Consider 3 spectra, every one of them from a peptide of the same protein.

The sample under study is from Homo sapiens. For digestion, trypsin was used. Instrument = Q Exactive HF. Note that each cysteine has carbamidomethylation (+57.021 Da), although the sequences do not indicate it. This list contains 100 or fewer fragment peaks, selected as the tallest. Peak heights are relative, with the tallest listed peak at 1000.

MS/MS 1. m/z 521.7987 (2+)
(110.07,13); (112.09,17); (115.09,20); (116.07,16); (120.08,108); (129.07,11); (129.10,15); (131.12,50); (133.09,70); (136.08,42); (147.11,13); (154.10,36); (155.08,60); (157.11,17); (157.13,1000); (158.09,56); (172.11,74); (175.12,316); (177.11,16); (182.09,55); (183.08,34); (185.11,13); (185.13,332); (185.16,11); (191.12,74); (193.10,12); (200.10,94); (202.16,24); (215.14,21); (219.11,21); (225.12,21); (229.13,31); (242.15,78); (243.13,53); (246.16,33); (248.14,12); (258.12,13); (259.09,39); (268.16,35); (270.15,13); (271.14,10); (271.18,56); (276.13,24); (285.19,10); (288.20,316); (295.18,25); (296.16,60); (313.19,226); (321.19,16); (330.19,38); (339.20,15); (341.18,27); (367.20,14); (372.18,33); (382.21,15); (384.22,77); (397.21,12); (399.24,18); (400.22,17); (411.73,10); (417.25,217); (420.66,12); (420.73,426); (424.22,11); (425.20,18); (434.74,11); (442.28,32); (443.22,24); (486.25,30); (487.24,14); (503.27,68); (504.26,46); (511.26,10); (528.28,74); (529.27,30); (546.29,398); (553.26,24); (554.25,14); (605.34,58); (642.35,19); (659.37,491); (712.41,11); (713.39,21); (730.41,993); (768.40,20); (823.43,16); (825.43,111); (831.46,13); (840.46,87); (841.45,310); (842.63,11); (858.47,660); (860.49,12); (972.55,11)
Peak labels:
175.12 y1
288.20 y2
417.25 y3
546.29 y4
659.37 y5
330.19 y5++
730.41 y6
858.47 y7
185.13 b2
313.19 b3
384.22 b4
157.11 y1-H2O
158.09 y1-NH3
271.18 y2-NH3
399.24 y3-H2O
400.22 y3-NH3
528.28 y4-H2O
642.35 y5-NH3
321.19 y5-H2O++
712.41 y6-H2O
713.39 y6-NH3
840.46 y7-H2O
841.45 y7-NH3
420.73 y7-H2O++
295.18 b3-H2O
296.16 b3-NH3
367.20 b4-NH3
157.13 a2
285.19 a3
172.11 int(QA-CO)
200.10 int(QA)
215.14 int(LE-CO)
225.12 int(LE-H2O)
242.15 int(LQ)
243.13 int(LE)
259.09 int(EE)
372.18 int(LEE)
112.09 Imm-R-NH3
Peptide: ALQALEELR - 0.99

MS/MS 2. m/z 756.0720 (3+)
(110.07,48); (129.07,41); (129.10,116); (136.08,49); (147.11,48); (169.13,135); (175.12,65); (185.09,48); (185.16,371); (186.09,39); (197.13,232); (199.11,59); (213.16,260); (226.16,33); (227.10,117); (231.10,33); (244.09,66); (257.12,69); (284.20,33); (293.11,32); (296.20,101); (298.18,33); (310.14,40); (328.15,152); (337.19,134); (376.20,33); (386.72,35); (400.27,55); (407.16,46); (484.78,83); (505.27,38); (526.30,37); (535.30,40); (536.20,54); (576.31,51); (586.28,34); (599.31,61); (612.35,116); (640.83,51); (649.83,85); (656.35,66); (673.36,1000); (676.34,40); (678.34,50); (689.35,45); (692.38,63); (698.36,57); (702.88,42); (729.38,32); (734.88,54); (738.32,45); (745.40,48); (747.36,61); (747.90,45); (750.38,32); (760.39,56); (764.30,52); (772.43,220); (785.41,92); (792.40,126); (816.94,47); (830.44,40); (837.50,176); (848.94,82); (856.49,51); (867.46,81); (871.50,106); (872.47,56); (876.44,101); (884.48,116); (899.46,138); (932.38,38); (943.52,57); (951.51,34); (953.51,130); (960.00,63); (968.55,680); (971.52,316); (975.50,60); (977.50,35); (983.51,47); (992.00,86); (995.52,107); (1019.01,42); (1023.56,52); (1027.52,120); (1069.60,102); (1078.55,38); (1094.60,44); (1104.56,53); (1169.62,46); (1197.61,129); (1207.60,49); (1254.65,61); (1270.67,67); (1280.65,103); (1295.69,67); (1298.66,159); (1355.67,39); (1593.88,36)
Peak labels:
175.12 y1
505.27 y4
576.31 y5
673.36 y6
337.19 y6++
772.43 y7
386.72 y7++
871.50 y8
968.55 y9
484.78 y9++
1069.60 y10
535.30 y10++
1295.69 y12
785.41 b6
884.48 b7
971.52 b8
1197.61 b10
599.31 b10++
1298.66 b11
649.83 b11++
698.36 b12++
747.90 b13++
526.30 y10-H2O++
867.46 b7-NH3
953.51 b8-H2O
1280.65 b11-H2O
640.83 b11-H2O++
689.35 b12-H2O++
872.47 b16-H2O++
856.49 a7
943.52 a8
1169.62 a10
1270.67 a11
169.13 int(PV-CO)
185.09 int(SP)
197.13 int(PV)
199.11 int(TP)
227.10 int(PE)
231.10 int(ET)
296.20 int(PVV)
298.18 int(TPV)
310.14 int(PET-H2O)
328.15 int(PET)
Peptide: RKELEEVSPETPVVPATTQR - 0.99

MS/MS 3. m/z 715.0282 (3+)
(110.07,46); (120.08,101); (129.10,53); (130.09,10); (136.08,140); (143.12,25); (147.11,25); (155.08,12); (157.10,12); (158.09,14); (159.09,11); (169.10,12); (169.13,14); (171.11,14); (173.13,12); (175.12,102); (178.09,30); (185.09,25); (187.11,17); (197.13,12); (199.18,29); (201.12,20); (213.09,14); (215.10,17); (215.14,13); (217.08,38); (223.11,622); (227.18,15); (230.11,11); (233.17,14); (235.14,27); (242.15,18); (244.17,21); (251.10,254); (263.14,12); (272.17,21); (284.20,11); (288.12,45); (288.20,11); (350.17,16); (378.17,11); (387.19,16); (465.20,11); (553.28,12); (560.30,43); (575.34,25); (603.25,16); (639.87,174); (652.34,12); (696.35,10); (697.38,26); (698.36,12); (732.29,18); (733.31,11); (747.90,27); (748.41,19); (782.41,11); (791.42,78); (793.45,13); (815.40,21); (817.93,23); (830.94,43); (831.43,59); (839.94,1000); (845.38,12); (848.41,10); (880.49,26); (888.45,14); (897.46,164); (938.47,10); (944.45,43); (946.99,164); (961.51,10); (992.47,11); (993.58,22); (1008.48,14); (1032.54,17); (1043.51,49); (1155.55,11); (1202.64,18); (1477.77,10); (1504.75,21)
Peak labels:
175.12 y1
288.20 y2
880.49 y7
993.58 y8
575.34 y9++
639.87 y10++
697.38 y11++
747.90 y12++
791.42 y13++
839.94 y14++
897.46 y15++
946.99 y16++
251.10 b2
350.17 b3
465.20 b4
158.09 y1-NH3
1477.77 y12-NH3
782.41 y13-H2O++
830.94 y14-H2O++
831.43 y14-NH3++
888.45 y15-H2O++
938.47 y16-NH3++
223.11 a2
157.10 int(PS-CO)
173.13 int(LS-CO)
185.09 int(PS)
187.11 int(VD-CO)
199.18 int(LL-CO)
201.12 int(LS)
213.09 int(DP)
215.10 int(VD)
217.08 int(TD)
227.18 int(LL)
230.11 int(TQ)
235.14 int(YV-CO)
242.15 int(QL)
263.14 int(YV)
378.17 int(YVD)
136.08 Imm-Y
Peptide: SYVDPSTDERLSYTQLLR - 0.99

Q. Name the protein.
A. Plectin (PLEC, Q15149).